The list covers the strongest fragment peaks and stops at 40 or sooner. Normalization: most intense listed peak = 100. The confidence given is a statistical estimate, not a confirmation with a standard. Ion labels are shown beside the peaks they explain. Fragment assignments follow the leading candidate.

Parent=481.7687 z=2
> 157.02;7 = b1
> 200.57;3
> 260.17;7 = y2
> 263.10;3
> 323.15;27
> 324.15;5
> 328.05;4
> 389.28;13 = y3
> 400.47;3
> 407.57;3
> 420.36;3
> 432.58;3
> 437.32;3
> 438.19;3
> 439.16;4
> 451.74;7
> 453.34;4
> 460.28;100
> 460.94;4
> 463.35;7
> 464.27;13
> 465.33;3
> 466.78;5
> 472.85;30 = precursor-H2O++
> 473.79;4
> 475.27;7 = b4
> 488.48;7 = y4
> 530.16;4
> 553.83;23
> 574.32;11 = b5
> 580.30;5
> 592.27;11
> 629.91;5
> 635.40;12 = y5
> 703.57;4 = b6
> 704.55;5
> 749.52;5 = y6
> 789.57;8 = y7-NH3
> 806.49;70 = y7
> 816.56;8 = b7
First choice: [Carbamyl]-IGNFVEIK (85%)
Calculated mass: 961.5233 Da; Precursor mass error: -0.5 ppm; Backbone bonds with an ion: 7 of 7; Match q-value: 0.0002; Species: Bacillus subtilis; Observed mass: 961.523 Da; Order not shown by the fragments: none

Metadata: The sample originates from Bacillus subtilis subsp. subtilis str. 168. Experimental condition: strain: 168 trp+; material: cells; extract: Lys-C digest; method: LTQ Orbitrap Elite, CID. Fragmentation was carried out by CID. Fragment tolerance: 0.5 m/z.